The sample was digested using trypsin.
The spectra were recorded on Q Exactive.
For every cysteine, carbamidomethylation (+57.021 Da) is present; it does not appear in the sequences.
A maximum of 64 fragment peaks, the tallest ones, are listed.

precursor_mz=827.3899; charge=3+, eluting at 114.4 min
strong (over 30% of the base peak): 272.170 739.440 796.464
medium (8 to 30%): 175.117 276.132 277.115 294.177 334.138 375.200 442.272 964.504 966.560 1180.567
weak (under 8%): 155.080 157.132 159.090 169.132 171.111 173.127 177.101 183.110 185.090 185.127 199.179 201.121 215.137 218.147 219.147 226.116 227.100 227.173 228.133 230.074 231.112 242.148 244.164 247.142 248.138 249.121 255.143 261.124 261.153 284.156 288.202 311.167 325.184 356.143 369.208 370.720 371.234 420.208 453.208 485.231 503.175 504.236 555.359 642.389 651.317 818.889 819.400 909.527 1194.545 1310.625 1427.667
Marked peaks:
796.46  y8
739.44  y7
272.17  y2
175.12  y1
442.27  y4
966.56  y10
375.20  internal-GFAV
276.13  internal-GFA
642.39  y6
201.12  internal-SI
228.13  internal-VAG
371.23  y3
909.53  y9
155.08  internal-GP
157.13  internal-IA-CO
255.14  y2-NH3
555.36  y5
185.09  internal-SP
227.10  internal-PE
173.13  internal-SI-CO
369.21  internal-PSIA
185.13  internal-IA
356.14  internal-PEE
503.18  internal-PEEM(ox)
325.18  internal-GIGP
183.11  internal-SI-H2O
242.15  internal-AVA
171.11  internal-AV
Peptide: FDGFAVAGCSPEEM(ox)GIGPSIAVPR (90%)
Mods: oxidation on M14 | Chemical formula: C108H166N28O35S2 | Theoretical neutral mass: 2479.1512 Da | Measured neutral mass: 2479.148 Da